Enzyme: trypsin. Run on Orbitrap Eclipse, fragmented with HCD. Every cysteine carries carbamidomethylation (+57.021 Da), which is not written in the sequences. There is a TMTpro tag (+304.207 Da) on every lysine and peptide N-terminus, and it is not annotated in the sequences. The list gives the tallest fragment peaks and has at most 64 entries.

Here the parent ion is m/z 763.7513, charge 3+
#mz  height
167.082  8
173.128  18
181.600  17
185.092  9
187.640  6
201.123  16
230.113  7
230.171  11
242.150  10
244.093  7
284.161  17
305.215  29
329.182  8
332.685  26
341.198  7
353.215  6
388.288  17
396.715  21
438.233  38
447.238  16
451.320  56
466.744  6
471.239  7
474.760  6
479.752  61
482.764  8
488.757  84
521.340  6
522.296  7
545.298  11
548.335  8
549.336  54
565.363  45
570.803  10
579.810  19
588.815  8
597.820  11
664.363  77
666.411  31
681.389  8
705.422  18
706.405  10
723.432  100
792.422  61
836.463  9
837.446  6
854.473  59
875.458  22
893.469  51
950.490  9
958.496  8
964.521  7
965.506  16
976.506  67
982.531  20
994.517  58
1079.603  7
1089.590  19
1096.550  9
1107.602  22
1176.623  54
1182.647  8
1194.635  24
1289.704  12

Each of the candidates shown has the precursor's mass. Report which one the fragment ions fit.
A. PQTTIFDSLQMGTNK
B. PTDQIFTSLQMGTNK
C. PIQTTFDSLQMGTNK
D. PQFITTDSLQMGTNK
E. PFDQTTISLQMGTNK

Select E (PFDQTTISLQMGTNK).

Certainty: 99%
Identified fragments:
y(1) 451.320
y(2) 565.363
y(3) 666.411
y(4) 723.432
y(5) 854.473
y(6) 982.531
y(8) 1182.647
b(2) 549.336
b(3) 664.363
b(4) 792.422
b(5) 893.469
b(6) 994.517
b(7) 1107.602
b(8) 1194.635
y(2)-NH3 548.335
y(4)-H2O 705.422
y(4)-NH3 706.405
y(4)-H2O 2+ 353.215
y(5)-H2O 836.463
y(5)-NH3 837.446
y(6)-H2O 964.521
y(6)-NH3 965.506
y(6)-H2O 2+ 482.764
b(5)-H2O 875.458
b(6)-H2O 976.506
b(7)-H2O 1089.590
b(8)-H2O 1176.623
b(9)-H2O 1289.704
a(2) 521.340
a(7) 1079.603
int(IS-CO) 173.128
int(IS) 201.123
int(QT) 230.113
int(LQ) 242.150
int(DQ) 244.093
int(SLQ) 329.182
cleaved tag 305.215